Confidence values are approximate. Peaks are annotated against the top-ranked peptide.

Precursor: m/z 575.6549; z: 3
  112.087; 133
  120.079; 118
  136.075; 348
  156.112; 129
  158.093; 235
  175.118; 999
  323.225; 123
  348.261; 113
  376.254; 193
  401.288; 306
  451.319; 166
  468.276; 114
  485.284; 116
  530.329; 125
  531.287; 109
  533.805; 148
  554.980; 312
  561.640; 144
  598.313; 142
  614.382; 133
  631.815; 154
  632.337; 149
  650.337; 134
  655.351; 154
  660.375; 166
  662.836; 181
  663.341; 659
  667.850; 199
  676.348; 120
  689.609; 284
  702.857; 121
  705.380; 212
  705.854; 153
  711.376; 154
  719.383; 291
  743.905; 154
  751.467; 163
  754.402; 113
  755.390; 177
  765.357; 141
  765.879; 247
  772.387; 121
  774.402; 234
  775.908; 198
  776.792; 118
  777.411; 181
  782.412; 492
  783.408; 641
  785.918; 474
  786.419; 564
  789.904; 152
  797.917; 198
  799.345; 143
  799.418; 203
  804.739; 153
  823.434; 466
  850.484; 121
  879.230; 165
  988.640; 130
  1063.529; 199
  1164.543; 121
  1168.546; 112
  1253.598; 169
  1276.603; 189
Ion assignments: 175.118 [y1 +R], 401.288 [y3 +IL], 530.329 [y4 +E], 533.805 [b6^2], 598.313 [b7^2 +E], 662.836 [b8^2 +E], 719.383 [b9^2 +I], 775.908 [b10^2 +L], 158.093 [y1-17], 112.087 [immonium R-17], 136.075 [immonium Y]
Candidates, best first:
#1 NIK[TMTpro]NYEEEILR 0.85
Mods: a TMTpro tag on K3 | Molecular formula: C70[13C]7H126N18[15N]2O24 | Error: -0.0 ppm | Intensity explained: 22% | Bond coverage: 5 of 10 | From protein: BTB/POZ domain-containing protein 8 (BTBD8, Q5XKL5) | Species: Homo sapiens | Observed mass: 1723.943 Da

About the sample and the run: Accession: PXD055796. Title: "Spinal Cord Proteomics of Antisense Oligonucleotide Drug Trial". The sample originates from Homo sapiens. Sample conditions: run type: fraction series; material: spinal cord tissue; extract: high-pH reversed-phase peptide fraction; fraction: 55. The digestion used trypsin. The instrument was Orbitrap Astral, and the fragmentation method was HCD.